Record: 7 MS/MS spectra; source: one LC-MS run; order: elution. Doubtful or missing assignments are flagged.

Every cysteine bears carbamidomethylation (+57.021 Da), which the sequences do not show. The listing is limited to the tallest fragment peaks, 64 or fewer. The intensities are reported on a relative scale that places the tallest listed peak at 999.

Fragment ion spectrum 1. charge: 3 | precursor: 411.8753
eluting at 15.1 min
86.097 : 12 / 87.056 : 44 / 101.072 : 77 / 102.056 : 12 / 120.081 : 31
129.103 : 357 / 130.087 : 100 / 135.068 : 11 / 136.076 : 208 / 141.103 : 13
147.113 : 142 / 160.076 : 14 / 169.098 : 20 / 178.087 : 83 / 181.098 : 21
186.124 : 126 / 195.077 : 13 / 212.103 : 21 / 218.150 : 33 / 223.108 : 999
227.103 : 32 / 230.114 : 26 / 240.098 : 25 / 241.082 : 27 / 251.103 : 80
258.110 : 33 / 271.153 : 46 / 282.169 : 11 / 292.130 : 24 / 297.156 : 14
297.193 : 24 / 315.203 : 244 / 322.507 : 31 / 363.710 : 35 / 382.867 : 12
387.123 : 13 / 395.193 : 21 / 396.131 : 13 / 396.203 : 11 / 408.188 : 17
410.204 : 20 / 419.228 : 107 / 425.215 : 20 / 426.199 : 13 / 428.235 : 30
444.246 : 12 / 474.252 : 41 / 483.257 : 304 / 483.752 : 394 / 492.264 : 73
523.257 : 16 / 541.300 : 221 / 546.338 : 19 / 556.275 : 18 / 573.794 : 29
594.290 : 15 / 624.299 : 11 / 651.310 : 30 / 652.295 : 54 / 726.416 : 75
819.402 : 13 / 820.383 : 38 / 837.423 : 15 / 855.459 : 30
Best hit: SYQEGKPEPAK - 99%
Error: +0.3 ppm
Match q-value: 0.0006
Specificity: one end was not made by the enzyme
Order not shown by the fragments: G5-K6
Peak annotations: 101.07 -> imm Q | 102.06 -> imm E | 129.10 -> y1-H2O | 130.09 -> y1-NH3 | 136.08 -> imm Y | 141.10 -> internal-PA-CO | 147.11 -> y1 | 169.10 -> internal-PA | 186.12 -> internal-GK | 218.15 -> y2 | 223.11 -> a2 | 227.10 -> internal-PE | 230.11 -> internal-QE-CO | 240.10 -> internal-QE-H2O | 251.10 -> b2 | 258.11 -> internal-QE | 271.15 -> y5^2 | 292.13 -> internal-YQ | 297.19 -> y3-H2O | 315.20 -> y3 | 363.71 -> y7^2 | 382.87 -> y10^3 | 395.19 -> internal-PEPA | 419.23 -> y8-H2O^2 | 428.24 -> y8^2 | 444.25 -> y4 | 483.26 -> y9-H2O^2 | 483.75 -> y9-NH3^2 | 492.26 -> y9^2 | 541.30 -> y5 | 573.79 -> y10^2 | 726.42 -> y7 | 855.46 -> y8

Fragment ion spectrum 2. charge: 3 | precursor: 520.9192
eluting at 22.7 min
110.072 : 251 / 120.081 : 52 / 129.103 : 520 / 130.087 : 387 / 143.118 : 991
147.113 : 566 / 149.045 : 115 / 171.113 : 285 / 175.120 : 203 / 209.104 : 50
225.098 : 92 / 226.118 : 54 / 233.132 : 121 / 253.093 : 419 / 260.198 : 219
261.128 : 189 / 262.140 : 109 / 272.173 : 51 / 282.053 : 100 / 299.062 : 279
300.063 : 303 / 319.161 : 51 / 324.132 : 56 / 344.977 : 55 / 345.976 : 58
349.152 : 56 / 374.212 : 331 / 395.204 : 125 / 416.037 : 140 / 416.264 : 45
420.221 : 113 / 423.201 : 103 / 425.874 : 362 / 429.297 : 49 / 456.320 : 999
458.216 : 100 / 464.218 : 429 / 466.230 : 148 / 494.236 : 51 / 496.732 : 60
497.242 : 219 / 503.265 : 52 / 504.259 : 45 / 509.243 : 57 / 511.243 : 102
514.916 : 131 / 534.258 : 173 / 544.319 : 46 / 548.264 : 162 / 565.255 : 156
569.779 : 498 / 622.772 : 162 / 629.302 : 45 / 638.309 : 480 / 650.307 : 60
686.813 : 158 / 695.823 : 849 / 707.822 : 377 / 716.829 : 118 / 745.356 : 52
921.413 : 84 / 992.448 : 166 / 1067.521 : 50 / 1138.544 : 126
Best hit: AVDHATNRTQ[Deamidated]FGDK - 55%; else AVDHATN[Deamidated]RTQFGDK - 40%
The peaks do not settle the modification site.
Peak annotations (top candidate): 110.07 -> imm H | 120.08 -> imm F | 129.10 -> y1-H2O | 130.09 -> y1-NH3 | 143.12 -> a2 | 147.11 -> y1 | 171.11 -> b2 | 209.10 -> internal-HA | 225.10 -> internal-DH-CO | 253.09 -> internal-DH | 262.14 -> y2 | 319.16 -> y3 | 324.13 -> internal-DHA | 395.20 -> a4 | 423.20 -> b4 | 425.87 -> y11^3 | 464.22 -> y12^3 | 466.23 -> y4 | 494.24 -> b5 | 497.24 -> y13^3 | 514.92 -> precursor-H2O^3 | 534.26 -> y9^2 | 548.26 -> b10^2 | 569.78 -> y10^2 | 629.30 -> y11-H2O^2 | 638.31 -> y11^2 | 650.31 -> b12^2 | 686.81 -> y12-H2O^2 | 695.82 -> y12^2 | 707.82 -> b13^2 | 745.36 -> y13^2 | 1067.52 -> y9 | 1138.54 -> y10

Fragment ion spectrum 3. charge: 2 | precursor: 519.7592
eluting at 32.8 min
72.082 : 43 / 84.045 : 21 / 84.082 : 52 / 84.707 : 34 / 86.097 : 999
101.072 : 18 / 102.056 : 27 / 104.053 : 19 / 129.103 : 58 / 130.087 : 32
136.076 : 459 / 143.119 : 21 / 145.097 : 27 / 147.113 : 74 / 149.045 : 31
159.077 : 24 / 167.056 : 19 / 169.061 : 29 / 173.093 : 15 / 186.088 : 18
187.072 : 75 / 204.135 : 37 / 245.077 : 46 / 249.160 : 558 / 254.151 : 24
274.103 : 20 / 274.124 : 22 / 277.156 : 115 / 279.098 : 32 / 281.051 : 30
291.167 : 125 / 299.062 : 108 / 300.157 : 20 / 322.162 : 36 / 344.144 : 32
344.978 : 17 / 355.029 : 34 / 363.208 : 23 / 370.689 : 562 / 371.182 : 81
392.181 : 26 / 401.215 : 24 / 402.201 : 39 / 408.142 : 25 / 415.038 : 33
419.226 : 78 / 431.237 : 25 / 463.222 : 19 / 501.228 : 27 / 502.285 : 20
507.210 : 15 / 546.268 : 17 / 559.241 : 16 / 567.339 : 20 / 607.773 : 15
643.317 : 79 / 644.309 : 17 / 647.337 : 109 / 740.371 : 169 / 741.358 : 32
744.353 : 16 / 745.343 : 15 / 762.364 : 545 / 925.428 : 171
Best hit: IYDQ[Deamidated]VQSGK - 98%
Error: +0.9 ppm
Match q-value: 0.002
Order not shown by the fragments: Q4-V5
Peak annotations: 72.08 -> imm V | 84.05 -> imm Q-NH3 | 84.08 -> imm K-NH3 | 86.10 -> imm L/I | 101.07 -> imm Q | 129.10 -> y1-H2O | 130.09 -> y1-NH3 | 136.08 -> imm Y | 147.11 -> y1 | 204.14 -> y2 | 245.08 -> internal-DQ[Deamidated] | 249.16 -> a2 | 277.16 -> b2 | 279.10 -> internal-YD | 291.17 -> y3 | 344.14 -> internal-DQ[Deamidated]V | 392.18 -> b3 | 401.22 -> y4-H2O | 402.20 -> y4-NH3 | 408.14 -> internal-YDQ[Deamidated] | 419.23 -> y4 | 463.22 -> y8^2 | 507.21 -> internal-YDQ[Deamidated]V | 647.34 -> y6 | 744.35 -> y7-H2O | 745.34 -> y7-NH3 | 762.36 -> y7 | 925.43 -> y8

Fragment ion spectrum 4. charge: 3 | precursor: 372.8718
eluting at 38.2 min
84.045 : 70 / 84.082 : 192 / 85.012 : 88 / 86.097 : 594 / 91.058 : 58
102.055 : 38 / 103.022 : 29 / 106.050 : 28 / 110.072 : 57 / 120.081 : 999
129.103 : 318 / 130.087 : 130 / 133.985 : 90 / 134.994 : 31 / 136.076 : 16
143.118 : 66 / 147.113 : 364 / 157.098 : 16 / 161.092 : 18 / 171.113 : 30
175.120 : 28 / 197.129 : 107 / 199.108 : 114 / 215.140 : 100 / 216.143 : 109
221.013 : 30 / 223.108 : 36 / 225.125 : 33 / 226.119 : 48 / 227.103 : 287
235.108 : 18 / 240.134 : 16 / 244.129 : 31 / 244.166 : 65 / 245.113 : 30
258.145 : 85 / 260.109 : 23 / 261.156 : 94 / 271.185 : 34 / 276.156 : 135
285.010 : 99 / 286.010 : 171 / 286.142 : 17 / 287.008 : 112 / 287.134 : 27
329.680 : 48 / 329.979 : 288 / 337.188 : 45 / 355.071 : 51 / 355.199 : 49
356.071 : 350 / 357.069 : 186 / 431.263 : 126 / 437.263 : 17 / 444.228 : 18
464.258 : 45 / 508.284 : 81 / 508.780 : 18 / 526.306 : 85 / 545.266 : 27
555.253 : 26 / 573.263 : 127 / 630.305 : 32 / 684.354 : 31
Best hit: TARDELGLNK - 99%
Error: +0.1 ppm
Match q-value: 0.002
Specificity: one end was not made by the enzyme
Order not shown by the fragments: A2-E5, G7-L8
Peak annotations: 84.05 -> imm E-H2O | 84.08 -> imm K-NH3 | 86.10 -> imm L/I | 102.06 -> imm E | 129.10 -> y1-H2O | 130.09 -> y1-NH3 | 147.11 -> y1 | 244.13 -> y2-NH3 | 261.16 -> y2 | 287.13 -> b5^2 | 431.26 -> y4 | 508.28 -> y9^2 | 545.27 -> a5 | 555.25 -> b5-H2O | 573.26 -> b5

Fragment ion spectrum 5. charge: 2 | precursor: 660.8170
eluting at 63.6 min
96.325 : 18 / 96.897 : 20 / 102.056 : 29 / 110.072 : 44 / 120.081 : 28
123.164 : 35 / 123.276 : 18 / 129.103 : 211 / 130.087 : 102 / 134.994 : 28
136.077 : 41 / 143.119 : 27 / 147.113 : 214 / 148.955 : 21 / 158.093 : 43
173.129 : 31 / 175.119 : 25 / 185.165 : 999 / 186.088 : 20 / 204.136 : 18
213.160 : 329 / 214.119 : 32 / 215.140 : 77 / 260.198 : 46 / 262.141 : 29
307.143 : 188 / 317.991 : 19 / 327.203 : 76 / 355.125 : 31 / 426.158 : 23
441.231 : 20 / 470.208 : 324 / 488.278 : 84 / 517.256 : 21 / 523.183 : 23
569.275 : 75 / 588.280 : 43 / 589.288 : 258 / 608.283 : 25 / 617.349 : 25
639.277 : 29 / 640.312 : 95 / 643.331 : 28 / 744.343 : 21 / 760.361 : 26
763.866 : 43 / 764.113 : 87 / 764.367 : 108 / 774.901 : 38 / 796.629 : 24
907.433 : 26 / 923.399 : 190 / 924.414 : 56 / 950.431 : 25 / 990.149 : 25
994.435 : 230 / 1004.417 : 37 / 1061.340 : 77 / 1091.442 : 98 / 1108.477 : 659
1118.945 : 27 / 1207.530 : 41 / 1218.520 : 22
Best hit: LVNAD[Dehydrated]GEAVYCK - 65%; else LVNADGE[Dehydrated]AVYCK - 20%
The peaks do not settle the modification site.
Peak annotations (top candidate): 102.06 -> imm E | 129.10 -> y1-H2O | 130.09 -> y1-NH3 | 136.08 -> imm Y | 147.11 -> y1 | 158.09 -> internal-NA-CO | 185.17 -> a2 | 186.09 -> internal-NA | 213.16 -> b2 | 214.12 -> internal-VN | 307.14 -> y2 | 327.20 -> b3 | 355.13 -> internal-AD[Dehydrated]GE | 470.21 -> y3 | 569.28 -> y4 | 640.31 -> y5 | 923.40 -> y8 | 994.44 -> y9 | 1091.44 -> y10-NH3 | 1108.48 -> y10 | 1207.53 -> y11

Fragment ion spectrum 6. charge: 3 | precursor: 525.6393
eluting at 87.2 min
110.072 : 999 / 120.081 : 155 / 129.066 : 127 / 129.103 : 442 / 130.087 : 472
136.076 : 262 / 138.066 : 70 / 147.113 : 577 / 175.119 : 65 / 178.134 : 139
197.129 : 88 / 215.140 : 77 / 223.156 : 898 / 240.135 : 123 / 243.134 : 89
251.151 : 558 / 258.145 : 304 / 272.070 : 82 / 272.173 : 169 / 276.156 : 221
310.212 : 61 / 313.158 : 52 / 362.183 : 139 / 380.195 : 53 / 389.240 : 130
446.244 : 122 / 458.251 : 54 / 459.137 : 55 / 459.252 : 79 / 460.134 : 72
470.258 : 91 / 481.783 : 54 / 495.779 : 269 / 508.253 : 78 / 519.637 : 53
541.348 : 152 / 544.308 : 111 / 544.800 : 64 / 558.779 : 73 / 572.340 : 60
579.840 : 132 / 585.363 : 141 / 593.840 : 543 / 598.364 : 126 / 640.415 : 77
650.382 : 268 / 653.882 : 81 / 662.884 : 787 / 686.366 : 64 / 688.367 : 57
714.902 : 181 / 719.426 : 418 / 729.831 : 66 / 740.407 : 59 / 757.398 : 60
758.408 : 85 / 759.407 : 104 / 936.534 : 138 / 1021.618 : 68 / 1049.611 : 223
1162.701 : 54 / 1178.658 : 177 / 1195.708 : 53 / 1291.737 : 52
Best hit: HIEGAINRVPVLEK - 99%
Error: +1.3 ppm
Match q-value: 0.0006
Specificity: one end was not made by the enzyme
Order not shown by the fragments: G4-A5, I6-R8
Peak annotations: 110.07 -> imm H | 129.07 -> internal-GA | 129.10 -> y1-H2O | 130.09 -> y1-NH3 | 147.11 -> y1 | 197.13 -> internal-VP | 215.14 -> internal-IE-CO | 223.16 -> a2 | 243.13 -> internal-IE | 251.15 -> b2 | 258.15 -> y2-H2O | 276.16 -> y2 | 310.21 -> internal-PVL | 362.18 -> b3-H2O | 380.20 -> b3 | 389.24 -> y3 | 446.24 -> b8^2 | 495.78 -> b9^2 | 508.25 -> b5 | 519.64 -> precursor-H2O^3 | 544.31 -> b10^2 | 585.36 -> y5 | 593.84 -> b11^2 | 598.36 -> y11^2 | 650.38 -> b12^2 | 653.88 -> y12-H2O^2 | 662.88 -> y12^2 | 714.90 -> b13^2 | 719.43 -> y13^2 | 1195.71 -> y11

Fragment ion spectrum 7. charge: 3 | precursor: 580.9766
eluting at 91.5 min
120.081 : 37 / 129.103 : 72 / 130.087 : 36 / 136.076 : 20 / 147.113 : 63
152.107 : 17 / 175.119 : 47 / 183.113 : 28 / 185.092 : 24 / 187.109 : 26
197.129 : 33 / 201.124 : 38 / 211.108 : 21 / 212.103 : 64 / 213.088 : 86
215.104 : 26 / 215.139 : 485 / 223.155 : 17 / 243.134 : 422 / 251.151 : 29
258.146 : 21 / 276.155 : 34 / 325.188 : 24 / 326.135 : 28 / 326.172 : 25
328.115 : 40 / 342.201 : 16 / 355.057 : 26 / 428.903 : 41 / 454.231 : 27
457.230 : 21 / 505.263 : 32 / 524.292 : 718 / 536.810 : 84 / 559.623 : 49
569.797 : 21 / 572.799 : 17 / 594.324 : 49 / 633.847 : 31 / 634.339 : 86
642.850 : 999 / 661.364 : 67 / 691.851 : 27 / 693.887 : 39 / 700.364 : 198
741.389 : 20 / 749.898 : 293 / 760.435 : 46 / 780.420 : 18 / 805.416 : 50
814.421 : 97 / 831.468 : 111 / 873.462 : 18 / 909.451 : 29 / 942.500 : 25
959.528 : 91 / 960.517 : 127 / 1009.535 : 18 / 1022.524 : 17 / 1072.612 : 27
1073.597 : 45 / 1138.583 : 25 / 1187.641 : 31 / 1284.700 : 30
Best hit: LEVDPN[Deamidated]IQAVRTQEK - 85%; else LEVDPNIQ[Deamidated]AVRTQEK - 10%
The peaks do not settle the modification site.
Error: +1.5 ppm
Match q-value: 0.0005
Order not shown by the fragments: T12-Q13
Peak annotations (top candidate): 129.10 -> y1-H2O | 130.09 -> y1-NH3 | 147.11 -> y1 | 185.09 -> internal-DP-CO | 187.11 -> internal-VD-CO | 213.09 -> internal-DP | 215.10 -> internal-VD | 215.14 -> a2 | 243.13 -> b2 | 258.15 -> y2-H2O | 276.16 -> y2 | 326.17 -> internal-PN[Deamidated]I | 328.12 -> internal-DPN[Deamidated] | 342.20 -> b3 | 454.23 -> internal-PN[Deamidated]IQ | 457.23 -> b4 | 505.26 -> y4 | 536.81 -> y9^2 | 594.32 -> y10^2 | 633.85 -> y11-H2O^2 | 634.34 -> y11-NH3^2 | 642.85 -> y11^2 | 661.36 -> y5 | 691.85 -> y12-NH3^2 | 700.36 -> y12^2 | 741.39 -> y13-NH3^2 | 749.90 -> y13^2 | 760.44 -> y6 | 805.42 -> y14-H2O^2 | 814.42 -> y14^2 | 831.47 -> y7 | 942.50 -> y8-NH3 | 959.53 -> y8 | 1072.61 -> y9 | 1187.64 -> y10 | 1284.70 -> y11

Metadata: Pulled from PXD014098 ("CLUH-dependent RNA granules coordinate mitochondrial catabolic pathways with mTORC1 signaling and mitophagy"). Species sampled: Mus musculus. Experimental condition: material: primary hepatocytes; genotype: liver-specific Cluh knockout. For digestion, trypsin was used. Tandem mass spectra were obtained on Q Exactive by means of HCD fragmentation.